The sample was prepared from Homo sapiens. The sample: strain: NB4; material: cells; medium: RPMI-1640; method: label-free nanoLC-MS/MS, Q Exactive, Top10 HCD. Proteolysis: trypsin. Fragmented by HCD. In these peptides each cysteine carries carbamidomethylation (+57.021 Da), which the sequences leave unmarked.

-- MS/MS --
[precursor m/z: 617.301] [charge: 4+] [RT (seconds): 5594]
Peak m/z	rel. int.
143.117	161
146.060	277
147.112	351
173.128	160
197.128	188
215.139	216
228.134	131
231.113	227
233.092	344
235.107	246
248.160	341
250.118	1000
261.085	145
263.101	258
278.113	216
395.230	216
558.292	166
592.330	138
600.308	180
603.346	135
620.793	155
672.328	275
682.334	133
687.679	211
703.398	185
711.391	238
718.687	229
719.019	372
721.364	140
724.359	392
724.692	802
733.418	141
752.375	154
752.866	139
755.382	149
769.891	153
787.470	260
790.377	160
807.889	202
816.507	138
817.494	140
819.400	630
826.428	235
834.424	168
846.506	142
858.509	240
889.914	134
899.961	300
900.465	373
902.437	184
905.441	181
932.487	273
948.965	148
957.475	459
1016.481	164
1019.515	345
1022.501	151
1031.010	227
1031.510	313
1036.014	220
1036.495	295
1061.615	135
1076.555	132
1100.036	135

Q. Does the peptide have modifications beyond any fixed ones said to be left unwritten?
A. Yes. Modification(s): deamidation on Q10.

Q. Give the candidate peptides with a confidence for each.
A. NYQFDFLRPQ[Deamidated]HSLFNYFTK (99%)

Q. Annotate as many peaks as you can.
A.
ion	m/z
y1	147.112
internal FD-CO	235.107
y2	248.160
a2	250.118
b2-NH3	261.085
internal FD	263.101
b2	278.113
y3	395.230
y4	558.292
y14+++	600.308
y5	672.328
y16+++	687.679
y12++	769.891
y6	819.400
y13++	826.428
y14++	899.961
y14++ iso1	900.465
y7	932.487
y15-NH3++	948.965
y15++	957.475
y8	1019.515
y16-NH3++	1022.501
y16++	1031.010
y16++ iso1	1031.510
b16++	1036.495

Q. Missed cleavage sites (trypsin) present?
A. No missed cleavages.

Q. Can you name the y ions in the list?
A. y1, y2, y3, y4, y5, y6, y7, y8, y12, y13, y14, y15 and y16.

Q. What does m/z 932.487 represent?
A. m/z 932.487 = y7; the last 7 residues (LFNYFTK), charge 1+.

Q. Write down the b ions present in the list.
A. b2 and b16.